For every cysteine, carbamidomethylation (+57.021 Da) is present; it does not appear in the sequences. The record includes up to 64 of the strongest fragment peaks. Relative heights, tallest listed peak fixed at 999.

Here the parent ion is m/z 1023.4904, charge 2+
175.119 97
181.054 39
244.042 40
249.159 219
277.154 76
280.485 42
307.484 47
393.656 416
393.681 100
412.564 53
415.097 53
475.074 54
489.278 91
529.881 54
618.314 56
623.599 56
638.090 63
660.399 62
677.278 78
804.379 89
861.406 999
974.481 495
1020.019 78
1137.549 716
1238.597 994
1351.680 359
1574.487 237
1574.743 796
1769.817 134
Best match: YLSDSELTYLGGEENVTR
Assignment confidence: 90%
Molecular formula: C88H136N22O34; Calculated mass: 2044.9589 Da; Explained intensity: 67%; Bond coverage: 10 of 17; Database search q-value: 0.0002
Labelled peaks: 175.119 -> y(1), 489.278 -> y(4), 618.314 -> y(5), 804.379 -> y(7), 861.406 -> y(8), 974.481 -> y(9), 1137.549 -> y(10), 1238.597 -> y(11), 1351.680 -> y(12), 1769.817 -> y(16), 277.154 -> b(2), 677.278 -> b(6)-H2O, 249.159 -> a(2)

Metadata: In terms of species, the sample is from Schistosoma mansoni. Recorded for this sample: material: esophageal fragment of adult worm; time: adult, 45 days after mouse infection. The peptides result from digestion with trypsin. The peptides were measured on Q Exactive HF.